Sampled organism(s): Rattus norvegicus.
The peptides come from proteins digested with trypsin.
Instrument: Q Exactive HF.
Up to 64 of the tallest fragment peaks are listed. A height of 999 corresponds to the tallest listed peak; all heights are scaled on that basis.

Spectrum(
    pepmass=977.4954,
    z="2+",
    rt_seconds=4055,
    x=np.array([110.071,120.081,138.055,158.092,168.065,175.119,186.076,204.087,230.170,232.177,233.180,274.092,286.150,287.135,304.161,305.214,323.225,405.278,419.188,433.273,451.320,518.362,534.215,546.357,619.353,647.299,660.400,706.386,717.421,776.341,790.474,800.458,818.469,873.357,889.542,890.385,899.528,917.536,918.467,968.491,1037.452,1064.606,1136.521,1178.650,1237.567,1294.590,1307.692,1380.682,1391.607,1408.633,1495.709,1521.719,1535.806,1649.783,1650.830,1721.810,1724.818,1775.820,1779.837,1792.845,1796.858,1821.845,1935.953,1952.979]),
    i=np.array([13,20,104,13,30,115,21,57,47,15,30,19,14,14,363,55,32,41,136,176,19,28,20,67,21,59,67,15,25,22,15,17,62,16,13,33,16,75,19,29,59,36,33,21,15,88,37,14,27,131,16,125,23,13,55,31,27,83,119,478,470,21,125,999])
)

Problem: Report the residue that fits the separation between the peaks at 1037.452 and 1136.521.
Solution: Measured gap 99.069 versus residue mass 99.068: a match to valine (V).

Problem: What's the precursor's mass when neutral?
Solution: 1952.976 Da, calculated as (m/z − 1.00728) × 2.

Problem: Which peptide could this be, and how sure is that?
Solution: (+304.21)-QINGTVFNEIDDER (99%)

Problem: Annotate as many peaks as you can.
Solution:
- 304.161: y2
- 433.273: b1
- 419.188: y3
- 1408.633: y12
- 1521.719: y13
- 175.119: y1
- 1294.590: y11
- 917.536: b6
- 546.357: b2
- 660.400: b3
- 818.469: b5
- 647.299: y5
- 1037.452: y8
- 305.214: intact tag
- 1650.830: b12
- 405.278: a1
- 1307.692: b9
- 1064.606: b7
- 890.385: y7
- 1136.521: y9
- 968.491: parent-H2O^2
- 518.362: a2
- 1391.607: y12-NH3
- 717.421: b4
- 1535.806: b11
- 776.341: y6
- 1178.650: b8
- 534.215: y4
- 120.081: imm(F)
- 800.458: b5-H2O
- 873.357: y7-NH3
- 899.528: b6-H2O
- 1237.567: y10
- 790.474: a5
- 287.135: y2-NH3
- 286.150: y2-H2O
- 889.542: a6
- 158.092: y1-NH3

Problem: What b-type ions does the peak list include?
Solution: b1, b2, b3, b4, b5, b6, b7, b8, b9, b11 and b12.

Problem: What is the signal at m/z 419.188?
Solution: That peak, m/z 419.188, is y3: the last 3 residues (DER), charge 1+.

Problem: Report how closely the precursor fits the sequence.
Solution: Taking 977.4955 as the calculated m/z, the error equals -0.1 ppm.